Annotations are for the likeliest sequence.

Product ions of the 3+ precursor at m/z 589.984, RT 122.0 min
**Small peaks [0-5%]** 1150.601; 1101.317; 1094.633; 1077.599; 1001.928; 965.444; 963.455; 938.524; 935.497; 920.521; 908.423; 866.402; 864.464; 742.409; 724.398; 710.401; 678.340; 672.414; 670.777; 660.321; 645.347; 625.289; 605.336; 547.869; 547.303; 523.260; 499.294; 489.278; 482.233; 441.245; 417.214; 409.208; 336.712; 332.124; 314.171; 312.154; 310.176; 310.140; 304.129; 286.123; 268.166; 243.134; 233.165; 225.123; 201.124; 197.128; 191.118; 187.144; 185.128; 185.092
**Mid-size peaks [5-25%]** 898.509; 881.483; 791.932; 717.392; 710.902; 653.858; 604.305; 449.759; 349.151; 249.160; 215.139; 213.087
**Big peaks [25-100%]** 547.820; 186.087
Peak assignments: 672.414 y5, 336.712 y5++, 898.509 y7, 449.759 y7++, 499.294 y8++, 1094.633 y9, 547.820 y9++, 605.336 y10++, 653.858 y11++, 710.401 y12++, 791.932 y13++, 186.087 b2, 349.151 b3, 881.483 y7-NH3, 441.245 y7-NH3++, 1077.599 y9-NH3, 645.347 y11-NH3++, 332.124 b3-NH3, 185.092 internal-PD-CO, 197.128 internal-PV, 213.087 internal-PD, 310.140 internal-PDP, 312.154 internal-DPV, 409.208 internal-PDPV, 724.398 internal-PEEVLR, 710.902 y12++ isotope
Candidate: GQYLPDPVPEEVLRR, very high
Protein match: 5,6-dimethylbenzimidazole synthase (CT0937, Q8KDV7); Location: 23-37; Stretches of unproven order: G1-Q2, P9-E10, E11-R15
Likely also present: ITPGMMMGALR [z=2] - 215.139 b2, 547.303 y5, 678.340 y6, 866.402 y8, 963.455 y9

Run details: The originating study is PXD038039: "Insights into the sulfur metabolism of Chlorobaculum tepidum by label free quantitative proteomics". Species: Chlorobaculum tepidum TLS. Sample conditions: material: whole cell lysate; time: 20 hours post incubation. The digest was prepared with trypsin. Frag. method: HCD.